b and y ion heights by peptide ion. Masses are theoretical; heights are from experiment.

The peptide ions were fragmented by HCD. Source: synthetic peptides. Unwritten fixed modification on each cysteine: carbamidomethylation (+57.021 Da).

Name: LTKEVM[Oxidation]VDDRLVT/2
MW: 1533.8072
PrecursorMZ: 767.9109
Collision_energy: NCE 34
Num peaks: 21
120.066 8 y1+
215.139 25 b2+
219.134 4 y2+
343.234 20 b3+
472.277 83 b4+
488.319 47 y4+
571.345 22 b5+
602.306 22 b10++
603.346 100 y5+
658.848 16 b11++
660.845 55 y11++
708.382 13 b12++
711.369 22 y12++
718.373 50 y6+
817.449 52 b7+
932.476 4 b8+
964.477 46 y8+
1063.545 48 y9+
1192.588 41 y10+
1320.683 9 y11+
1421.730 2 y12+

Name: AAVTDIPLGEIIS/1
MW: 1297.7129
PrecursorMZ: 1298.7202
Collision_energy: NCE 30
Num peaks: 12
143.081 3 b2+
242.150 19 b3+
343.198 9 b4+
458.225 55 b5+
571.309 44 b6+
668.361 16 b7+
728.419 100 y7+
781.445 8 b8+
838.467 7 b9+
841.503 7 y8+
967.509 24 b10+
1080.594 9 b11+

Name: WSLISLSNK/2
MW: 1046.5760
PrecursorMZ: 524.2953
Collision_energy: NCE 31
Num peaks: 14
147.113 13 y1+
261.156 16 y2+
274.119 36 b2+
331.198 2 y6++
348.188 33 y3+
387.203 11 b3+
461.272 19 y4+
500.287 3 b4+
548.304 100 y5+
587.319 1 b5+
661.388 79 y6+
774.472 82 y7+
861.504 75 y8+
901.478 2 b8+

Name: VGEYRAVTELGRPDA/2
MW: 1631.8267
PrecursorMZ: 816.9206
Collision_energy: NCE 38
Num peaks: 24
157.097 22 b2+
205.082 8 y2+
286.140 32 b3+
302.135 89 y3+
429.719 3 y8++
449.203 6 b4+
515.257 15 y5+
592.823 6 y11++
605.304 24 b5+
628.341 44 y6+
666.357 76 b12++
674.354 91 y12++
676.341 10 b6+
714.883 8 b13++
757.384 14 y7+
772.397 100 b14++
775.410 13 b7+
858.432 51 y8+
876.457 8 b8+
957.500 39 y9+
1005.500 57 b9+
1028.537 51 y10+
1118.584 13 b10+
1175.605 18 b11+

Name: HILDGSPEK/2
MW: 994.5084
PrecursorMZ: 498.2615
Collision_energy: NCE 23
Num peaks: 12
147.113 7 y1+
251.150 54 b2+
276.155 1 y2+
364.234 4 b3+
373.208 11 y3+
479.261 12 b4+
517.262 17 y5+
623.315 11 b6+
632.289 9 y6+
745.373 100 y7+
849.410 13 b8+
858.457 26 y8+

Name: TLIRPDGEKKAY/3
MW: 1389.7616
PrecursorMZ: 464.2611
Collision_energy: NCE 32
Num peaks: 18
182.081 11 y1+
215.139 15 b2+
242.666 1 b4++
253.118 7 y2+
348.190 8 y6++
381.213 12 y3+
441.738 3 b8++
509.308 6 y4+
532.280 11 y9++
569.833 2 b10++
588.822 100 y10++
605.351 3 b11++
645.364 20 y11++
695.372 3 y6+
696.404 5 b6+
882.468 1 b8+
907.452 4 y8+
1010.563 1 b9+

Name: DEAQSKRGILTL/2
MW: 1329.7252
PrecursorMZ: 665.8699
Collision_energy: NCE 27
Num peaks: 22
132.102 6 y1+
233.150 50 y2+
245.077 86 b2+
316.114 27 b3+
346.234 10 y3+
444.173 13 b4+
493.257 20 b9++
508.317 21 y9++
531.205 11 b5+
543.835 100 y10++
549.799 75 b10++
600.323 62 b11++
608.356 100 y11++
672.440 18 y6+
800.535 15 y7+
815.401 8 b7+
872.422 6 b8+
887.567 44 y8+
985.506 27 b9+
1015.626 23 y9+
1086.663 13 y10+
1098.590 27 b10+

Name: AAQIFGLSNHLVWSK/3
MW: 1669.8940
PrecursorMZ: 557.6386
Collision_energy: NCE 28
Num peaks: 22
143.081 20 b2+
147.113 15 y1+
234.145 12 y2+
271.140 32 b3+
384.224 7 b4+
420.224 15 y3+
442.243 2 y7++
485.759 17 y8++
519.293 9 y4+
542.301 9 y9++
570.812 60 y10++
626.346 5 b12++
632.377 4 y5+
644.346 100 y11++
700.888 60 y12++
701.398 47 b7+
764.917 14 y13++
769.436 5 y6+
883.478 3 y7+
970.510 7 y8+
1140.616 6 y10+
1287.684 3 y11+